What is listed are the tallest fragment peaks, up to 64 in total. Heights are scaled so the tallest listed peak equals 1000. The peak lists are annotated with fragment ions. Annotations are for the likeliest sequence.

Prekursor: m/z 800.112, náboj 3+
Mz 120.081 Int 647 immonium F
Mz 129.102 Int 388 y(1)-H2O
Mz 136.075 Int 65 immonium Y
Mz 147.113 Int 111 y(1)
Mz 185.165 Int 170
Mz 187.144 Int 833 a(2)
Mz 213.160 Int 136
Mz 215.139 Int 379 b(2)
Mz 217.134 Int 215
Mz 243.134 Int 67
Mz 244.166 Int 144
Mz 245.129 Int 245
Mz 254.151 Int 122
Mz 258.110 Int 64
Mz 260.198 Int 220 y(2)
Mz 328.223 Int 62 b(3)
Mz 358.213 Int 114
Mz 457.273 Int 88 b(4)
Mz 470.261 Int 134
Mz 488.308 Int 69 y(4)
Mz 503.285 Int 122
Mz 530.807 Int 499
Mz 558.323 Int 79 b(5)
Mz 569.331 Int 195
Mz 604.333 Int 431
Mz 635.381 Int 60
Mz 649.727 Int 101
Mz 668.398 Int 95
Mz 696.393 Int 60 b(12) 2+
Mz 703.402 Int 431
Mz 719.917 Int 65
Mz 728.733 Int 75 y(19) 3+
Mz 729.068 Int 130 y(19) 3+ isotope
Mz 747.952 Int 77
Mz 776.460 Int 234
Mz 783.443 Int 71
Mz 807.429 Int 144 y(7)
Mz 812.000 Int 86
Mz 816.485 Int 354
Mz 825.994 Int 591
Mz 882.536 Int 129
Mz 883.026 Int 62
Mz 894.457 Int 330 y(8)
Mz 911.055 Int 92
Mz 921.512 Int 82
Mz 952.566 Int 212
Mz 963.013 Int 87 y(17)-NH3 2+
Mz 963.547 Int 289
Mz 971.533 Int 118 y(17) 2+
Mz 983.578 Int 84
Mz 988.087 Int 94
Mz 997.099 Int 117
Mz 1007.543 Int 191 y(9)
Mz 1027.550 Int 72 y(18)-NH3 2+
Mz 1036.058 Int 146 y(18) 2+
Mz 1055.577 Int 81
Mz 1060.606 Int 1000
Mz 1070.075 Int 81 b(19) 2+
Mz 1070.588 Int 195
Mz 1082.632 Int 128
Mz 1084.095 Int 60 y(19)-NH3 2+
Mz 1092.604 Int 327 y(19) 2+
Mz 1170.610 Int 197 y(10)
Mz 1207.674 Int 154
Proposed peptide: TILETLKDSVKYLSGFDLDLK, confident
Theoretical neutral mass: 2397.3043 Da
Explained intensity: 40%
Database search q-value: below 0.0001
Taxon: Methanococcus maripaludis
Residues the ladder does not order: T1-I2, L6-K11, G15-D17, L18-D19
Further peaks fit a co-eluting peptide: LVEQVVDKGSKVVIGVLGTAFPFIVTGTTPK/4 at m/z 800.72, with b(2) 213.160; y(2) 244.166; b(4) 470.261; y(5) 503.285; b(5) 569.331; y(6) 604.333; b(6) 668.398; y(7) 703.402; y(8) 816.485; y(9) 963.547; b(10) 1055.577; y(10) 1060.606; y(11) 1207.674

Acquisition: Species in the dataset: Nitratidesulfovibrio vulgaris str. Hildenborough and Methanococcus maripaludis S2. Sample details: treatment: monoculture; material: whole cells; medium: CCMA medium, anaerobic, 37 °C; time: stationary phase. Digestion: trypsin. Fragmentation: HCD; instrument: Orbitrap Exploris 480.